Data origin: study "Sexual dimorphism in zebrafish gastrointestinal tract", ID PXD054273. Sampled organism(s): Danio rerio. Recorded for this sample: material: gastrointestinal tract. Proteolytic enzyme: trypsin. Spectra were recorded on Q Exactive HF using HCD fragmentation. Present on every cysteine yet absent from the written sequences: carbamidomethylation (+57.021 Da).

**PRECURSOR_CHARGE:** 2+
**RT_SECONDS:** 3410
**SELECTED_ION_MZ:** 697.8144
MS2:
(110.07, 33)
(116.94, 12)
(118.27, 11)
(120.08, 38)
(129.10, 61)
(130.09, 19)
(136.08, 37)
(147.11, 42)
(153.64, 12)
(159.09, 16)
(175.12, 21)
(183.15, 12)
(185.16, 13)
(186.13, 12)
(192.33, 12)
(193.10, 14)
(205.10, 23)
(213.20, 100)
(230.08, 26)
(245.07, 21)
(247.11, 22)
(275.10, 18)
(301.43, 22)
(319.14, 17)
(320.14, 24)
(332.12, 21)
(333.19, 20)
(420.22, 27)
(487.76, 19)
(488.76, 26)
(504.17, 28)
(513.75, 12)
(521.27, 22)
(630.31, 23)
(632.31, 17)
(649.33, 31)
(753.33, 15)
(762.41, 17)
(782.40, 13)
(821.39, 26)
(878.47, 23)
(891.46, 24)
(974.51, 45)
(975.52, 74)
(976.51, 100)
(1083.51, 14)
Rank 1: (pyro)-QYGGDEIQTSWK, probability 99%
Explained intensity: 36%
Cleavages seen: 9 of 11
Residues whose order the peaks leave open: Q1-Y2, G4-D5
Fragment ions: 147.11 y1, 333.19 y2, 420.22 y3, 521.27 y4, 649.33 y5, 762.41 y6, 891.46 y7, 275.10 b2, 332.12 b3, 504.17 b5, 129.10 y1-H2O, 130.09 y1-NH3, 632.31 y5-NH3, 247.11 a2, 230.08 internal GGD, 136.08 imm Y, 159.09 imm W